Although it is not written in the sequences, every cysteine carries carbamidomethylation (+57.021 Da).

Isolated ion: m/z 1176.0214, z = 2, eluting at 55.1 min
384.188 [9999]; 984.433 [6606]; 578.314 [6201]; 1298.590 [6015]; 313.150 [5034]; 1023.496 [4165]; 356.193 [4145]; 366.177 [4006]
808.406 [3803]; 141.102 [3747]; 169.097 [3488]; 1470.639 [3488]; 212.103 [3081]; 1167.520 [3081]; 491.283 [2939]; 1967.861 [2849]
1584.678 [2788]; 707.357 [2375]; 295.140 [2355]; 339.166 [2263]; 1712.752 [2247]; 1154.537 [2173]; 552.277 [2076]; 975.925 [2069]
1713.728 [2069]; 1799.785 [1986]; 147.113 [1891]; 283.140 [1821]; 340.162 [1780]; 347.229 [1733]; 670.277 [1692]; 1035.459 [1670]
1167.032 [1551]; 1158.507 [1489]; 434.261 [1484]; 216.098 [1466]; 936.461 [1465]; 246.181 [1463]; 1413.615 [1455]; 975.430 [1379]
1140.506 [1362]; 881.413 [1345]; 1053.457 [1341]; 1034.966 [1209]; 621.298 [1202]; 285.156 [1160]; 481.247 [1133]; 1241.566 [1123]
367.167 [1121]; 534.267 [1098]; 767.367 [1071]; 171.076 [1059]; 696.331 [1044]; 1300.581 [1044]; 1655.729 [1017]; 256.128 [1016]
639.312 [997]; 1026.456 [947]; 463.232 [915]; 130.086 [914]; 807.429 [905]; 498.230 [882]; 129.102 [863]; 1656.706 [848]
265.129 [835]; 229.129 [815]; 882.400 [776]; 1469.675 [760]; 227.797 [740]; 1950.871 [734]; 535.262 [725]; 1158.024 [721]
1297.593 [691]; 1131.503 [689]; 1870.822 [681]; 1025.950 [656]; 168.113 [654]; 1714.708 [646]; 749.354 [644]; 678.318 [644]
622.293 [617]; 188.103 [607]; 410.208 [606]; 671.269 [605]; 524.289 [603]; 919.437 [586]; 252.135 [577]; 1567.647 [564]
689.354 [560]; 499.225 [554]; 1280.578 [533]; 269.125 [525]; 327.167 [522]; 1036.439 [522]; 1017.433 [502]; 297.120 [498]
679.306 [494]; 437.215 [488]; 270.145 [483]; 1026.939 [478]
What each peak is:
147.113,y1
246.181,y2
347.229,y3
434.261,y4
491.283,y5
578.314,y6
707.357,y7
808.406,y8
936.461,y9
1023.496,y10
1154.537,y11
1241.566,y12
1298.590,y13
1413.615,y14
1470.639,y15
1584.678,y16
1655.729,y17
1712.752,y18
1799.785,y19
1870.822,y20
1967.861,y21
984.433,y21++
1034.966,y22++
1140.506,y24++
169.097,b2
283.140,b3
384.188,b4
552.277,b6
639.312,b7
696.331,b8
767.367,b9
881.413,b10
1053.457,b12
129.102,y1-H2O
130.086,y1-NH3
919.437,y9-NH3
1280.578,y13-H2O
1567.647,y16-NH3
975.430,y21-H2O++
975.925,y21-NH3++
1025.950,y22-H2O++
1131.503,y24-H2O++
265.129,b3-H2O
366.177,b4-H2O
463.232,b5-H2O
534.267,b6-H2O
678.318,b8-H2O
679.306,b8-NH3
749.354,b9-H2O
1036.439,b12-NH3
141.102,a2
356.193,a4
1167.520,p-NH3++
188.103,int NT-CO
212.103,int PN
216.098,int NT
252.135,int TPA-H2O
256.128,int PAS
270.145,int TPA
295.140,int PNT-H2O
313.150,int PNT
498.230,int PASGAN
1026.456,y22-H2O++ M+1
Best hit: APNTPASGANGDGSMSQTQ(deam)SGSTVK, probability 99%
Modifications: deamidation on Q19
Theoretical neutral mass: 2350.0343 Da
Explained intensity: 79%
Cleavages seen: 24 of 24
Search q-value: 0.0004
From protein: Protease 1 (P15636)
Residues: 287-311
Organism: Achromobacter lyticus
Observed mass: 2350.028 Da

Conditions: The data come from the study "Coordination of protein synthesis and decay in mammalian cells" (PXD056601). The origin of the sample is Mus musculus. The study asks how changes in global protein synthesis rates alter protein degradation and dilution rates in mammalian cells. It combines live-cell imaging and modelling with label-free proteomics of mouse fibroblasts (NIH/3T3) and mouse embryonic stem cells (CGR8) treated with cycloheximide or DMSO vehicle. The enzyme used for digestion was trypsin. The instrument was Orbitrap Exploris 480, and the fragmentation method was HCD.